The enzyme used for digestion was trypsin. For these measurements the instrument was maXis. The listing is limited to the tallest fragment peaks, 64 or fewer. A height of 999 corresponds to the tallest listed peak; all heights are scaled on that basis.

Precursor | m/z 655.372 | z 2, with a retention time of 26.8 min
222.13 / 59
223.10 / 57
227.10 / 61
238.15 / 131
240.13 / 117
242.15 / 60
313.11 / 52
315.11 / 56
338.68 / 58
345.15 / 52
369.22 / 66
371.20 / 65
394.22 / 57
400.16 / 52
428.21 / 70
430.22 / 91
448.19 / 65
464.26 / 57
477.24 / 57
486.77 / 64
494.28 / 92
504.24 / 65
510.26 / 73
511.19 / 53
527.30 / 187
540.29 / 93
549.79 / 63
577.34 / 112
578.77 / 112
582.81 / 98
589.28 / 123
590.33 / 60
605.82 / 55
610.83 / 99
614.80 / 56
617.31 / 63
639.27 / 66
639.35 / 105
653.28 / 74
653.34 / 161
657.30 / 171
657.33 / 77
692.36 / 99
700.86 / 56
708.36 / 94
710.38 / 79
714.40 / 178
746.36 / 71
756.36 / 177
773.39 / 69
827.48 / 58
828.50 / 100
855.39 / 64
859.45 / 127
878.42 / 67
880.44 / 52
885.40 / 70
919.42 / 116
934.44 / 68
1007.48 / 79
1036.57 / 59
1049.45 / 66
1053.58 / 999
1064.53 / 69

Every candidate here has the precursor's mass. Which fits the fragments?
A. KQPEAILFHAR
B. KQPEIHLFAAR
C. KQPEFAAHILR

B, KQPEIHLFAAR.

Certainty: 0.99
Explained peaks: b2-NH3 = 240.13; y4 = 464.26; internal PEIH = 477.24; y9²⁺ = 527.30; y5 = 577.34; y10-NH3²⁺ = 582.81; y6 = 714.40; y7 = 827.48; y9 = 1053.58